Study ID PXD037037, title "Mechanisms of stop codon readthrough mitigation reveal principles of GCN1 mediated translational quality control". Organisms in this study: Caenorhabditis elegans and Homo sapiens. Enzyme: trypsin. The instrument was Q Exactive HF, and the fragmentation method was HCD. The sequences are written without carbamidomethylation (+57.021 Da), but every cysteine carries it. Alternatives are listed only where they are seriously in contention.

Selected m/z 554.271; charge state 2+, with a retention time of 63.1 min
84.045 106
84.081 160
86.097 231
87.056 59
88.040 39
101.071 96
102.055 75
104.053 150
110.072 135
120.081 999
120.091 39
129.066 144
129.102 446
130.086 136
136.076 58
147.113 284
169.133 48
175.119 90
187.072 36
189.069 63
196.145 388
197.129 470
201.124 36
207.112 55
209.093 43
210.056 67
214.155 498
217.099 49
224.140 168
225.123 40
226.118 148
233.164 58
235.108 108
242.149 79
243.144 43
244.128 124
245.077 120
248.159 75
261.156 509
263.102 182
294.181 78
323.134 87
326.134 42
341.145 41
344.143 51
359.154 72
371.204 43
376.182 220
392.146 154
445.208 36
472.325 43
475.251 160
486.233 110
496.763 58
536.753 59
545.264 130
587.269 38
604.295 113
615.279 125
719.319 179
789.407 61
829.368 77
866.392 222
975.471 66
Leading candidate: QIFDEVDNK
Confidence: 99%
PTMs: none
Elemental formula: C48H74N12O18
Theoretical neutral mass: 1106.5244 Da
Backbone bonds with an ion: 7 of 8
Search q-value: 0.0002
Protein: Protein containing ALS2cr12 (ALS2CR12) signature (B0507.8, Q22882)
Protein positions: 140-148
Measured neutral mass: 1106.527 Da
Residues whose order the peaks leave open: Q1-I2
Fragment matches: 147.113 y1+, 261.156 y2+, 376.182 y3+, 475.251 y4+, 604.295 y5+, 719.319 y6+, 866.392 y7+, 242.149 b2+, 129.102 y1-H2O+, 130.086 y1-NH3+, 243.144 y2-H2O+, 244.128 y2-NH3+, 359.154 y3-NH3+, 587.269 y5-NH3+, 224.140 b2-H2O+, 225.123 b2-NH3+, 371.204 b3-H2O+, 486.233 b4-H2O+, 615.279 b5-H2O+, 829.368 b7-H2O+, 101.071 a1+, 214.155 a2+, 545.264 p-H2O++, 235.108 internal FD-CO, 245.077 internal DE, 263.102 internal FD, 326.134 internal DEV-H2O, 344.143 internal DEV, 392.146 internal FDE, 84.045 imm. E-H2O, 84.081 imm. K-NH3, 86.097 imm. L/I, 87.056 imm. N, 88.040 imm. D, 102.055 imm. E, 120.081 imm. F